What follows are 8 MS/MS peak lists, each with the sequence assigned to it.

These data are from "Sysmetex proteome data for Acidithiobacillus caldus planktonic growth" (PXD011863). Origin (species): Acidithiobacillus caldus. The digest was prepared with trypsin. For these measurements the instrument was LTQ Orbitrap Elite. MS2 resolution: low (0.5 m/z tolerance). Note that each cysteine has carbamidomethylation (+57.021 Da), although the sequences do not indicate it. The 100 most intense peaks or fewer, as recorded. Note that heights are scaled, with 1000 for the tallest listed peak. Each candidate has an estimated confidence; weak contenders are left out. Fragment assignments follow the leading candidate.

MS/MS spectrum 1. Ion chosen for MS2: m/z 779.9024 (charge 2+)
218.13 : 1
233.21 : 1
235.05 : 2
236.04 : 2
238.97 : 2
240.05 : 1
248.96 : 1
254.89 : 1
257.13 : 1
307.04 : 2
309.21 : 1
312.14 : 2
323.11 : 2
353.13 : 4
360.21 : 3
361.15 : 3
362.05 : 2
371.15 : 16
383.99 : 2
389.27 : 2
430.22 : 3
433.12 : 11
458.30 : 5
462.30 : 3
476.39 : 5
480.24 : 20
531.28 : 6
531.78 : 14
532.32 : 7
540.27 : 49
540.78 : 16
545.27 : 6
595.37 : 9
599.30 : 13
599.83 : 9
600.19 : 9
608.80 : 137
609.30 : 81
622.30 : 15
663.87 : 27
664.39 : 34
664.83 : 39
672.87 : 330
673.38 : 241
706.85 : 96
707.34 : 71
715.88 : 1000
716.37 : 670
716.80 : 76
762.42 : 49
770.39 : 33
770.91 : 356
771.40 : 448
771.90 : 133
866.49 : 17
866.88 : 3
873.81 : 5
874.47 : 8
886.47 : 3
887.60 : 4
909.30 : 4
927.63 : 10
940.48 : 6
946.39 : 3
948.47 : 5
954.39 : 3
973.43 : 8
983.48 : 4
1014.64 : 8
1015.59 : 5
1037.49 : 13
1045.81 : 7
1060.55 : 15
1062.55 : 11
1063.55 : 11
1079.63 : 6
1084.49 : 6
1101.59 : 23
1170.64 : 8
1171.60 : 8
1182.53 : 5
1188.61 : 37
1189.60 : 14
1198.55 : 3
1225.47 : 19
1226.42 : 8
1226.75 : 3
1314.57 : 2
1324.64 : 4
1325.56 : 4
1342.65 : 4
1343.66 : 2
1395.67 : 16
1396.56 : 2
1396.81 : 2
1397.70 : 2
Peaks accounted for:
y10 1101.59
y11 1188.61
y12 2+ 672.87
b10 2+ 540.27
b13 2+ 706.85
y12-H2O 2+ 663.87
precursor-H2O 2+ 770.91
y11 isotope 1189.60
Best candidate: VDRSSSYAGRYVAK 0.90
Precursor error: +0.2 ppm | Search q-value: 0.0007 | From protein: S-adenosylmethionine synthase (metK, A0A1E7YYR9) | Position in protein: 274-287 | Species: Acidithiobacillus caldus

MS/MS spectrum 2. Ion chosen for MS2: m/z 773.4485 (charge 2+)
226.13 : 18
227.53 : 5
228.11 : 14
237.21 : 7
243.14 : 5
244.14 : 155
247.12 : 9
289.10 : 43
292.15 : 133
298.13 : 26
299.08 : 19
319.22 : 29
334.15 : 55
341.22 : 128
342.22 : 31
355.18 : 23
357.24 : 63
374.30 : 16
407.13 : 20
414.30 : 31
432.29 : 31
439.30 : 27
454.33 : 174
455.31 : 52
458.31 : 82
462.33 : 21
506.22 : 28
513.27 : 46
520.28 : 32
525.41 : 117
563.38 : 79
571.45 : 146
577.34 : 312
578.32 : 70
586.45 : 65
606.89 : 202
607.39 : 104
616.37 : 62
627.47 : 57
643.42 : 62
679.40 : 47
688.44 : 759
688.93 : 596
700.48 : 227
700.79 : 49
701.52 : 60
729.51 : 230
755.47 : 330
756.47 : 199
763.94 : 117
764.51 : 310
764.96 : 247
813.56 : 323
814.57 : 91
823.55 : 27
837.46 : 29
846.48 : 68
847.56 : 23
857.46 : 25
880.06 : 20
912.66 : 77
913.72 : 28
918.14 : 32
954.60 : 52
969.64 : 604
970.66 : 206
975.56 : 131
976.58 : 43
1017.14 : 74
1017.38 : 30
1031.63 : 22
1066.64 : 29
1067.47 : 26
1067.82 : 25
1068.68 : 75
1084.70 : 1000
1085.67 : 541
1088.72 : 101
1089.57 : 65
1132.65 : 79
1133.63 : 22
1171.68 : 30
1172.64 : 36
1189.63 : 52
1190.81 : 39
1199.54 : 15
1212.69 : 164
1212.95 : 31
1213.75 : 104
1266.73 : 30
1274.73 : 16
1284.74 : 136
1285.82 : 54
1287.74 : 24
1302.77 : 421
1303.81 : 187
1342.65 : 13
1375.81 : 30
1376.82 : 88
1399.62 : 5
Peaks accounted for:
y2 244.14
y3 357.24
y4 458.31
y5 571.45
y6 700.48
y7 813.56
y8 912.66
y9 969.64
y10 1084.70
y11 1212.69
y11 2+ 606.89
y12 1375.81
y12 2+ 688.44
b3 334.15
b4 462.33
b5 577.34
b8 846.48
b9 975.56
b10 1088.72
b11 1189.63
b12 1302.77
y10-H2O 1066.64
b6-H2O 616.37
b11-H2O 1171.68
b11-NH3 1172.64
b12-H2O 1284.74
precursor-H2O 2+ 764.51
b5 isotope 578.32
y7 isotope 814.57
b8 isotope 847.56
y8 isotope 913.72
y9 isotope 970.66
b9 isotope 976.58
y10 isotope 1085.67
b10 isotope 1089.57
b11 isotope 1190.81
b12 isotope 1303.81
Best candidate: AVYKDGVLELTLPK 0.99
Precursor error: +0.7 ppm | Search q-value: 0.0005 | From protein: Heat-shock protein Hsp20 (BAE27_12030, A0A1E7YSW6) | Position in protein: 123-136 | Species: Acidithiobacillus caldus

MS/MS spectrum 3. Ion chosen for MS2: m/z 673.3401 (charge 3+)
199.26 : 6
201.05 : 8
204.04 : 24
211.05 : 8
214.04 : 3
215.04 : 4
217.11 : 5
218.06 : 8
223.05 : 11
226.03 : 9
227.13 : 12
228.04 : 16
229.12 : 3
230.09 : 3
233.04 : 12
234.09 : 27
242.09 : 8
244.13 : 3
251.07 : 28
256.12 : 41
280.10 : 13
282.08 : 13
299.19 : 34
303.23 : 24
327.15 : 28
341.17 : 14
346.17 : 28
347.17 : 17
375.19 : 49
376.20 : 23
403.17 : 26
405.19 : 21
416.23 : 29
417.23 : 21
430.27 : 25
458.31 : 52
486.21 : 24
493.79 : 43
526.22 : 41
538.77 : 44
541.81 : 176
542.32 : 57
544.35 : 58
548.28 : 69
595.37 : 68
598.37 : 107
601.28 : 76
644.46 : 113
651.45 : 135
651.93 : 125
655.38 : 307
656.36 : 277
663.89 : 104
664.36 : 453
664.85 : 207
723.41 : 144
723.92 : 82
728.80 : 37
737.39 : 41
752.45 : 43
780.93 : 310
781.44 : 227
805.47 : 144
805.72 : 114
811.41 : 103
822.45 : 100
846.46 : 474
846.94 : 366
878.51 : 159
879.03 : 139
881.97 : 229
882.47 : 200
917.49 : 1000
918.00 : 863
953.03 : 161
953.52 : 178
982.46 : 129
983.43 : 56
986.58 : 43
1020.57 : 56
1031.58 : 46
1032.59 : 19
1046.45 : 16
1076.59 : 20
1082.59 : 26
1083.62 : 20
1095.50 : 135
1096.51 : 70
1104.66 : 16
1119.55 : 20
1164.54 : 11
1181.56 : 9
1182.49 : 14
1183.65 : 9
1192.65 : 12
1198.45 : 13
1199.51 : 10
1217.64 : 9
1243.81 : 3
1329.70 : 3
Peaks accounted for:
y3 375.19
y9 1082.59
y9 2+ 541.81
y10 2+ 598.37
y12 2+ 723.41
y13 2+ 780.93
y14 2+ 846.46
y15 2+ 881.97
y16 2+ 917.49
y17 2+ 953.03
b3 256.12
b4 327.15
b5 458.31
b15 2+ 822.45
b16 2+ 879.03
b8-H2O 805.47
a4 299.19
a5 430.27
y9 isotope 1083.62
Best candidate: LAAAMDSYIPMPERPIDK 0.98
Precursor error: -1.4 ppm | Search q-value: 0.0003 | From protein: Elongation factor Tu (tuf, A0A1E7YQP0) | Position in protein: 194-211 | Species: Acidithiobacillus caldus

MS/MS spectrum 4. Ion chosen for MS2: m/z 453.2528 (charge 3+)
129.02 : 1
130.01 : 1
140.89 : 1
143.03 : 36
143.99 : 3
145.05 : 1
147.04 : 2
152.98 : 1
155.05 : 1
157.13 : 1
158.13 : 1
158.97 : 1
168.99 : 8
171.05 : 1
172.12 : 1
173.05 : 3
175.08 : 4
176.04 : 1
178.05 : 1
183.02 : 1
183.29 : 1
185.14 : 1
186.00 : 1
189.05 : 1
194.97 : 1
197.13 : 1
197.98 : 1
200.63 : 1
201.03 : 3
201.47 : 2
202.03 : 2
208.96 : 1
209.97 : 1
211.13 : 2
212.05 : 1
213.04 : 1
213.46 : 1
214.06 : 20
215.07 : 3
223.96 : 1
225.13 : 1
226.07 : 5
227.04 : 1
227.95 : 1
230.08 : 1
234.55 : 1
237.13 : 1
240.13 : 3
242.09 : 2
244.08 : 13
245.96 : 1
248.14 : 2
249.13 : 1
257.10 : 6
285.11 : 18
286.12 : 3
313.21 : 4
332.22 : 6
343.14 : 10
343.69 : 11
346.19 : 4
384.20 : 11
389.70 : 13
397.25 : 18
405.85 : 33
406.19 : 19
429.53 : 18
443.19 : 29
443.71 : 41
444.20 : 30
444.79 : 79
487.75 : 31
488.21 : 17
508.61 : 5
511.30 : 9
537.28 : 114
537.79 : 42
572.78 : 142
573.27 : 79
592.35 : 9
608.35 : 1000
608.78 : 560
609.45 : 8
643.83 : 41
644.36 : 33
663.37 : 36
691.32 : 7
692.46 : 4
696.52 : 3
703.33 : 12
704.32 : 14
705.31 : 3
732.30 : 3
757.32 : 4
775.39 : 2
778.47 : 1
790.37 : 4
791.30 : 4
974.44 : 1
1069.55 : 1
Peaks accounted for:
y10 2+ 487.75
y11 2+ 537.28
y12 2+ 572.78
y13 2+ 608.35
y13 3+ 405.85
y14 2+ 643.83
b2 143.03
Best candidate: AAAAVNEAGSGALKK 0.90
Precursor error: +0.3 ppm | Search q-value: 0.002 | From protein: Probable cytosol aminopeptidase (pepA, A0A1E7YQ04) | Position in protein: 31-45 | Species: Acidithiobacillus caldus

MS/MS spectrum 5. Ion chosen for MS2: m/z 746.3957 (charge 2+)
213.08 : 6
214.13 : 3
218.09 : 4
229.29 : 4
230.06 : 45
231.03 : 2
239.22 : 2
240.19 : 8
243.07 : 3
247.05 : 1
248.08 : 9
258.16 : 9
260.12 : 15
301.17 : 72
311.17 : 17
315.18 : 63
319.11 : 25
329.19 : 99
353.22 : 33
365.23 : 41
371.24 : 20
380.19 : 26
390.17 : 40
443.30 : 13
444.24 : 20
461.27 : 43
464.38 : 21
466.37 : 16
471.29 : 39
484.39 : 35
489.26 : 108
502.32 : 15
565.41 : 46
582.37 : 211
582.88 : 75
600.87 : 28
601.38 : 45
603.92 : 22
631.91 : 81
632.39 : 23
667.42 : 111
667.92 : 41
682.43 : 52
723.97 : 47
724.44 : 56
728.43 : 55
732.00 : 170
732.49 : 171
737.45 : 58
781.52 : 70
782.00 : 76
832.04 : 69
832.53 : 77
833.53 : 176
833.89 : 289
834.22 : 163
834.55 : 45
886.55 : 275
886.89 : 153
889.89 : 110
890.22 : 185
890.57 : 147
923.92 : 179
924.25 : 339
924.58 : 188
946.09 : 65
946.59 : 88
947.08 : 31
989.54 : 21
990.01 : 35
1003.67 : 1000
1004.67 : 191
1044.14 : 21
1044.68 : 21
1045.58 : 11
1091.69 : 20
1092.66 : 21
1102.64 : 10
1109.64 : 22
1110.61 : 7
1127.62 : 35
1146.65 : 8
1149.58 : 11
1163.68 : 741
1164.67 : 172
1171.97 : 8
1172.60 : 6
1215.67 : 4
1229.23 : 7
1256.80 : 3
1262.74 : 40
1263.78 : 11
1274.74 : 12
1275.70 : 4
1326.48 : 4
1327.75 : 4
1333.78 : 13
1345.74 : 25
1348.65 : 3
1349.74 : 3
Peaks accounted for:
y3 365.23
y4 464.38
y5 565.41
y9 1003.67
y10 1163.68
y10 2+ 582.37
y11 1262.74
y11 2+ 631.91
y12 2+ 667.42
b3 230.06
b4 329.19
b5 489.26
b11 1127.62
b13 1345.74
b5-H2O 471.29
b11-H2O 1109.64
a4 301.17
a5 461.27
precursor-H2O 2+ 737.45
y9 isotope 1004.67
b11-H2O isotope 1110.61
y10 isotope 1164.67
y11 isotope 1263.78
Best candidate: SAAVCPLDLTVFAK 0.99
Precursor error: -2.3 ppm | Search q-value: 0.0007 | From protein: DUF302 domain-containing protein (BAE27_10550, A0A1E7YSG5) | Position in protein: 90-103 | Species: Acidithiobacillus caldus

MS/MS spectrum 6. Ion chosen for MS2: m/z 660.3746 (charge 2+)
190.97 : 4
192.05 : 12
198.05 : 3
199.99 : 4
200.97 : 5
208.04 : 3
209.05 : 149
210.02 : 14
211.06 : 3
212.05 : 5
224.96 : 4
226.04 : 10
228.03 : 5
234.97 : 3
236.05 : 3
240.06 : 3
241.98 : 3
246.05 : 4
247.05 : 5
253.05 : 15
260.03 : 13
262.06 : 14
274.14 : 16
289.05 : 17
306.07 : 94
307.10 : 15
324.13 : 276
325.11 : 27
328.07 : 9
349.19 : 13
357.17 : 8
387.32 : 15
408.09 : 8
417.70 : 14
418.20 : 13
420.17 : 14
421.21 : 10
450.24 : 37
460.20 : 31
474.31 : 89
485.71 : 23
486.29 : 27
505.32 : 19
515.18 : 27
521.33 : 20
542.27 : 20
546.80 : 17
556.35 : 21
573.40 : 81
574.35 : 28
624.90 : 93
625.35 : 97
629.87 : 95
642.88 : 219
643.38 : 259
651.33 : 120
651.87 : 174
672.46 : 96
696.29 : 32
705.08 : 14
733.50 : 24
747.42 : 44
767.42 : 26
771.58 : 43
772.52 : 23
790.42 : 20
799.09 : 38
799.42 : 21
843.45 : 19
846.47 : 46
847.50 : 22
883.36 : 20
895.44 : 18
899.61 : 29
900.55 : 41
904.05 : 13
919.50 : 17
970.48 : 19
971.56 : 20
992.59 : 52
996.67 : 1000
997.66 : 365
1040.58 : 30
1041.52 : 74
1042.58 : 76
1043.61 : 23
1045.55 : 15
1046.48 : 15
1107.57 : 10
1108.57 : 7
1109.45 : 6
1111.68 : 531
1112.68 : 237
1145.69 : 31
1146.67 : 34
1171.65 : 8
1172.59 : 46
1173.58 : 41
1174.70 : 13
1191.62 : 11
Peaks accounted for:
y4 474.31
y5 573.40
y6 672.46
y7 771.58
y8 899.61
y8 2+ 450.24
y9 996.67
y10 1111.68
y11 2+ 625.35
b2 209.05
b3 324.13
b7 747.42
b8 846.47
b11 1145.69
b3-H2O 306.07
a5 521.33
precursor-H2O 2+ 651.33
y5 isotope 574.35
y7 isotope 772.52
b8 isotope 847.50
y9 isotope 997.66
y10 isotope 1112.68
Best candidate: AHDPQVVVSLVR 0.99
Precursor error: -0.8 ppm | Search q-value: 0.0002 | From protein: Capsular biosynthesis protein (BAE27_07365, A0A1E7YMV9) | Position in protein: 160-171 | Species: Acidithiobacillus caldus

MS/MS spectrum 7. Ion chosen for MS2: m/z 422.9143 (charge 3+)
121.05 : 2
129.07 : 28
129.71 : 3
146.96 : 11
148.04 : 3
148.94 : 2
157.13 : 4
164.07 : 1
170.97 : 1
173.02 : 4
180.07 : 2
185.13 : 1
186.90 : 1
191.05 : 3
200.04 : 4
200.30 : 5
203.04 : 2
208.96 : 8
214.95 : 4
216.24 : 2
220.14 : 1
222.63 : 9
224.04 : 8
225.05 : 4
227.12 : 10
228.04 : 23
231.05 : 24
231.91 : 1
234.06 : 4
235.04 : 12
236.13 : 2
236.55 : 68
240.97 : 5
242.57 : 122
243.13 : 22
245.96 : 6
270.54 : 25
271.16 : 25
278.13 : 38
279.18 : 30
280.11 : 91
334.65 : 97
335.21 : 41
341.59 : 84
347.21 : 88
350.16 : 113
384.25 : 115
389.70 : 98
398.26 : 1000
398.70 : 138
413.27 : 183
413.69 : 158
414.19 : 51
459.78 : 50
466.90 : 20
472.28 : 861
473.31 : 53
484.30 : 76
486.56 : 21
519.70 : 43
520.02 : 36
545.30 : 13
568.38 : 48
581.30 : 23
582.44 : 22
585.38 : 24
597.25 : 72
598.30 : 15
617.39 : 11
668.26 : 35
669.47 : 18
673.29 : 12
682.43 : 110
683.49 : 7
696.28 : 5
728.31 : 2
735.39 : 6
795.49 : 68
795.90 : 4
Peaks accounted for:
y4 472.28
y5 585.38
y6 2+ 350.16
b6 568.38
b7 682.43
b8 795.49
b8 2+ 398.26
y2-H2O 243.13
a4 384.25
b8-H2O 2+ or b8-NH3 2+ 389.70
y4 isotope 473.31
b7 isotope 683.49
Best candidate: ARIAGVNIPNNK 0.99
Precursor error: +0.5 ppm | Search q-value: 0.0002 | From protein: Small ribosomal subunit protein uS13 (rpsM, A0A1E7YU52) | Position in protein: 2-13 | Species: Acidithiobacillus caldus

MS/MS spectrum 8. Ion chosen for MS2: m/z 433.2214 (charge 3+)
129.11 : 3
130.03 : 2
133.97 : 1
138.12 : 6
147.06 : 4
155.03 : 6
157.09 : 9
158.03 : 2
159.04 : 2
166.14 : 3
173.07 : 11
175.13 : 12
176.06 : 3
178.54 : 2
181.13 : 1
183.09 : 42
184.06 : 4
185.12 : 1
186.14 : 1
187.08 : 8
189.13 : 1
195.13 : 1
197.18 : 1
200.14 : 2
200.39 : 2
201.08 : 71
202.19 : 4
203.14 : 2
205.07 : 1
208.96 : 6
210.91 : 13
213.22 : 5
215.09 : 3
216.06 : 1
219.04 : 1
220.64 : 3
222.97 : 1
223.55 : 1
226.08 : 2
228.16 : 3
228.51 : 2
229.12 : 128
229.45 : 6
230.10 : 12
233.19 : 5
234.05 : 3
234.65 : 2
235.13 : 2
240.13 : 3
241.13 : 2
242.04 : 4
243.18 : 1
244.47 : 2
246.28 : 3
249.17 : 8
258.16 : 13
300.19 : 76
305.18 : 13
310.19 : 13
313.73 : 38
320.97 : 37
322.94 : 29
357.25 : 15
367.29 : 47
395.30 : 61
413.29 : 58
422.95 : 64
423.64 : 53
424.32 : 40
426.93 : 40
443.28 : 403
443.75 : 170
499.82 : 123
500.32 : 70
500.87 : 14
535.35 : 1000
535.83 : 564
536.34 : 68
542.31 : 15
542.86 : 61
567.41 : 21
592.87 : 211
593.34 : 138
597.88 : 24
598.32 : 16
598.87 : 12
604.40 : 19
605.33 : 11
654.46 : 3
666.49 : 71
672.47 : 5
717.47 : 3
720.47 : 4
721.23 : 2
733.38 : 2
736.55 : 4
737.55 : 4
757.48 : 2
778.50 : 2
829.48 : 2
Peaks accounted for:
y5 2+ 313.73
y8 2+ 443.28
y9 2+ 499.82
y10 2+ 535.35
y11 2+ 592.87
b2 229.12
b3 300.19
b4 413.29
b4-H2O 395.30
b11-H2O 2+ 567.41
a2 201.08
Best candidate: LDALGSDEGHRK 0.90
Precursor error: +0.1 ppm | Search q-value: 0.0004 | From protein: 5-methyltetrahydropteroyltriglutamate--homocysteine methyltransferase (metE, A0A1E7YXM6) | Position in protein: 425-436 | Species: Acidithiobacillus caldus